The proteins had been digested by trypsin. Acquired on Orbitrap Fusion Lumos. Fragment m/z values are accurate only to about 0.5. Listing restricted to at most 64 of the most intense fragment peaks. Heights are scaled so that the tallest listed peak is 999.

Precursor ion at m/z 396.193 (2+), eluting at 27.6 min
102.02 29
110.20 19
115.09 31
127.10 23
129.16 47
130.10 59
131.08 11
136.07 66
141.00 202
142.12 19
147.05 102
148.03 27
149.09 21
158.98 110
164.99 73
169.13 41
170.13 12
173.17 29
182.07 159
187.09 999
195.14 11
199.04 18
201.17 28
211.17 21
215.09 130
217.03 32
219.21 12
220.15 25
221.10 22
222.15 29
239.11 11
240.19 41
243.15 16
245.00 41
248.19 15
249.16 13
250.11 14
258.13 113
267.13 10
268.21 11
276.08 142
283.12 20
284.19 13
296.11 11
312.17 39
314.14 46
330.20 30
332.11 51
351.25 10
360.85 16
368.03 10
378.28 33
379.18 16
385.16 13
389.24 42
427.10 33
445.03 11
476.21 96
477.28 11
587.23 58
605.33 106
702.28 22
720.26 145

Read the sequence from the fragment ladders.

The 2+ precursor at m/z 396.193 corresponds to a neutral mass of 790.371 Da.

y fragments, read from the C-terminus, starting with one water and one proton (19.018):
y1 147.05: +128.03 = K/Q
y2 276.08: +129.03 = E
y3 389.24: +113.16 = L/I
y4 476.21: +86.97 = S
y5 605.33: +129.12 = E
y6 720.26: +114.93 = D
Step from the final y ion to the whole peptide (MH+): 71.12 = A

Sequence matched: ADESIEK (theoretical mass 790.371 Da). The masses do not tell L from I or K from Q, so that choice is not read from the ladders.

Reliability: 0.99
Peaks accounted for: y1-NH3 = 130.10 | y1 = 147.05 | a2 = 158.98 | b2-H2O = 169.13 | b2 = 187.09 | y2-H2O = 258.13 | y2 = 276.08 | y3 = 389.24 | y4 = 476.21 | y4 13C = 477.28 | y5-H2O = 587.23 | y5 = 605.33 | y6-H2O = 702.28 | y6 = 720.26